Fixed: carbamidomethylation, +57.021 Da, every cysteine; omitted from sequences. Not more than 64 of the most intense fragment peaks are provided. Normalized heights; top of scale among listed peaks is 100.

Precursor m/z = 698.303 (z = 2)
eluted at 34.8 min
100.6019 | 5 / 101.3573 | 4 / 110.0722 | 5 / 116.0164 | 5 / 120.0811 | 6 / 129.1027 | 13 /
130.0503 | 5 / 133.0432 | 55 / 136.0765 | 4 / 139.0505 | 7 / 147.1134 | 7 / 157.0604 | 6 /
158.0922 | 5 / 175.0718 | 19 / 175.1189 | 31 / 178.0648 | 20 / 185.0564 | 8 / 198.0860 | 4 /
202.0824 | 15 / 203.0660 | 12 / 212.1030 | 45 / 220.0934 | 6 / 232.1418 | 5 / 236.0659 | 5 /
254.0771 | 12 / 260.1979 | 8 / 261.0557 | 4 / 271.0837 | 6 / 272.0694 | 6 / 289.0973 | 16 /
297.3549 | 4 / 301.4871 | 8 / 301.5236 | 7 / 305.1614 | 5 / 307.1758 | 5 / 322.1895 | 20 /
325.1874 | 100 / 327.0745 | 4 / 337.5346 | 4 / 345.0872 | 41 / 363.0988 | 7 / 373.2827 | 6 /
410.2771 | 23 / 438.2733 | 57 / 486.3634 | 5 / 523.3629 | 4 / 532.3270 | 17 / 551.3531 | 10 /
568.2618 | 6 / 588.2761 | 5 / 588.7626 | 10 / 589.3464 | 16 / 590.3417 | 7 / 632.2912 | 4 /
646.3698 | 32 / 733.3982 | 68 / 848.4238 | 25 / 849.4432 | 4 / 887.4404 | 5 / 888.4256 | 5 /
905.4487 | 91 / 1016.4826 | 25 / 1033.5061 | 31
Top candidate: DSCQGDSGGPLFR (confidence 0.99)
Elemental formula: C56H86N18O22S
Explained intensity: 71%
Order taken from the database: D1-S2, P10-L11
What each peak is: 120.0811 = imm. F, 133.0432 = imm. C(cam), 158.0922 = y1-NH3, 175.0718 = a2, 175.1189 = y1, 185.0564 = b2-H2O, 202.0824 = int SGG, 203.0660 = b2, 212.1030 = int GGP, 289.0973 = int CQ, 305.1614 = y2-NH3, 322.1895 = y2, 325.1874 = int GGPL, 345.0872 = b3-H2O, 363.0988 = b3, 532.3270 = y4, 588.2761 = y11-H2O++, 588.7626 = y11-NH3++, 589.3464 = y5, 646.3698 = y6, 733.3982 = y7, 848.4238 = y8, 887.4404 = y9-H2O, 888.4256 = y9-NH3, 905.4487 = y9, 1016.4826 = y10-NH3, 1033.5061 = y10

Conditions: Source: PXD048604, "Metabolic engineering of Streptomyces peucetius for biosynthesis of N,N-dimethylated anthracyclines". Derived from Streptomyces peucetius subsp. caesius. Digestion: trypsin. Spectra from Q Exactive HF, fragmentation method HCD.